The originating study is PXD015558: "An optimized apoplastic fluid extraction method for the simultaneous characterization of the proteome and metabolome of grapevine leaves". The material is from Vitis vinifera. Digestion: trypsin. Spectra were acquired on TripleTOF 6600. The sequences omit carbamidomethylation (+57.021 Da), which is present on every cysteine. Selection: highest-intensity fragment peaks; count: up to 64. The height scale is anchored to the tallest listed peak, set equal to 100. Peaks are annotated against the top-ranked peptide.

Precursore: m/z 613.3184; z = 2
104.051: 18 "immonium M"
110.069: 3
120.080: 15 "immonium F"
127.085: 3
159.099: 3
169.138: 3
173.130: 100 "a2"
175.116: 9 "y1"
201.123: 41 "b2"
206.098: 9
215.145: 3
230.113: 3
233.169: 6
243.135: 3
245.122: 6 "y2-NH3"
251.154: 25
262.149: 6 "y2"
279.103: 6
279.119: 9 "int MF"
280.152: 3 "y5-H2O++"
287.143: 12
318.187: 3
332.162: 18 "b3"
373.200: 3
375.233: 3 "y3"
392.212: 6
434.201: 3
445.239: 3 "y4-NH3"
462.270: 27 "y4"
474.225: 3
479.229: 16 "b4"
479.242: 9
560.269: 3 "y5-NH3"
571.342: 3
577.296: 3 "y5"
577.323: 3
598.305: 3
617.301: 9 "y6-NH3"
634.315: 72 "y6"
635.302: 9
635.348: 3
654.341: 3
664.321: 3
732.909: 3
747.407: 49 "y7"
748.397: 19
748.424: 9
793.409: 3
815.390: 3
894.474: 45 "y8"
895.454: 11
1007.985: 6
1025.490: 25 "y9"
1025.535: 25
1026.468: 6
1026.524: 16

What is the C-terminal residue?
R = arginine.

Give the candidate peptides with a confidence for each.
#1 SIMFIGDSLSR, probability 99%

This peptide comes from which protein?
Protein trichome birefringence-like 41 (TBL41_3, A0A438FHI4), residues 96 to 106 (not unique: other genes encoding it, 2).

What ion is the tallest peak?
It is a2 at m/z 173.130: the first 2 residues (SI), charge 1+, minus CO.

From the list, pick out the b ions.
b2, b3 and b4.